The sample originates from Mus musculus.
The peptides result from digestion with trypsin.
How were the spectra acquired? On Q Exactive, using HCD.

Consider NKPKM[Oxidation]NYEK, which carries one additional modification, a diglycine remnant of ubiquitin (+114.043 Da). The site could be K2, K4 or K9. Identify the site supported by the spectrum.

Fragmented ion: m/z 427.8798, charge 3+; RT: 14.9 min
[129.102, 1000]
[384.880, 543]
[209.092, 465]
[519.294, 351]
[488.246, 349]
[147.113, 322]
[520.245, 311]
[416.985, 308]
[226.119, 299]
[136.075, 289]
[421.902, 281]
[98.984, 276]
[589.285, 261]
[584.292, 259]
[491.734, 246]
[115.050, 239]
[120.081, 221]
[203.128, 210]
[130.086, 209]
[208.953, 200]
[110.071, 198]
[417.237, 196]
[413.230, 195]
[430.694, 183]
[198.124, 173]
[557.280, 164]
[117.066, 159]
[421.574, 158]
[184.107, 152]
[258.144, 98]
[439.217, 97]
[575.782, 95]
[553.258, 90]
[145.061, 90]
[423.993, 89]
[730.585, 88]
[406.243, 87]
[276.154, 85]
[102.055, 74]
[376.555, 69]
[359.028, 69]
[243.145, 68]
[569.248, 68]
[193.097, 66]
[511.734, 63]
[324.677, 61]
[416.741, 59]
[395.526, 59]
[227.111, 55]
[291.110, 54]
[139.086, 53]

Fits K4, not K2: b2 at 243.145 and y7^2+ at 520.245. The ion evidence from y1 at 147.113, y2 at 276.154 and y3 at 439.217 matches a modified K4 and not a modification on K9. NKPK[GG]M[Oxidation]NYEK, modified at K4.

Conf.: 99%
What each peak is: 102.06 Imm-E | 129.10 y1-H2O | 130.09 y1-NH3 | 136.08 Imm-Y | 147.11 y1 | 226.12 b2-NH3 | 243.15 b2 | 258.14 y2-H2O | 276.15 y2 | 439.22 y3 | 488.25 y7-CH4SO^2+ | 511.73 y7-NH3^2+ | 520.25 y7^2+ | 553.26 y4 | 575.78 y8-NH3^2+ | 584.29 y8^2+